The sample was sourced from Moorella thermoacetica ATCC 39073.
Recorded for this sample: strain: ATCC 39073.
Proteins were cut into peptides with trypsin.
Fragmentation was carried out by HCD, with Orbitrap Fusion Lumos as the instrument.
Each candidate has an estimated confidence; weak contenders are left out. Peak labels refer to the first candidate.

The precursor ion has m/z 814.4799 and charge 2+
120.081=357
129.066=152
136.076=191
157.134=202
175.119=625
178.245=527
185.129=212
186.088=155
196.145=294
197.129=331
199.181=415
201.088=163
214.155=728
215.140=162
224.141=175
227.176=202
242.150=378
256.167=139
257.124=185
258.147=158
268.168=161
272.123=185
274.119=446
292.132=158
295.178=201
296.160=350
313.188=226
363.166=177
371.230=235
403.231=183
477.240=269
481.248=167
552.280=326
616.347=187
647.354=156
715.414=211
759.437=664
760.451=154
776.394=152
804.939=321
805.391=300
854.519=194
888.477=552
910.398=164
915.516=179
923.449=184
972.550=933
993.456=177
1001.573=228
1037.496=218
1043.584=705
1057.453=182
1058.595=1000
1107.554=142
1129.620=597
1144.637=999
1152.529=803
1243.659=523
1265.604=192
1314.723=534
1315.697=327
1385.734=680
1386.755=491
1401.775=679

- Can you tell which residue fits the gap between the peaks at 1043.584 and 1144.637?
  The spacing of 101.053 matches threonine (T), whose residue mass is 101.048.

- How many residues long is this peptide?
  A total of 17 residues.

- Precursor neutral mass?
  The calculation (m/z − 1.00728) × 2 returns 1626.945 Da.

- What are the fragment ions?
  {"y1+": 175.119, "y6+": 616.347, "y7+": 715.414, "y9+": 915.516, "y10+": 972.550, "y11+": 1043.584, "y12+": 1144.637, "y14+": 1314.723, "y15+": 1401.775, "b2+": 227.176, "b4+": 371.230, "a2+": 199.181, "internal-ISG": 258.147, "internal-EAA": 272.123}

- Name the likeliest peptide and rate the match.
  1) IISGLTAGTVVVEAAAR, 90%
Likely co-fragmented peptide: QIAANAGLEGSVIVER/2 at m/z 813.94, with b2+ 242.150, b3+ 313.188, y3+ 403.231, y7+ 759.437, y8+ 888.477, y11+ 1129.620, y14+ 1385.734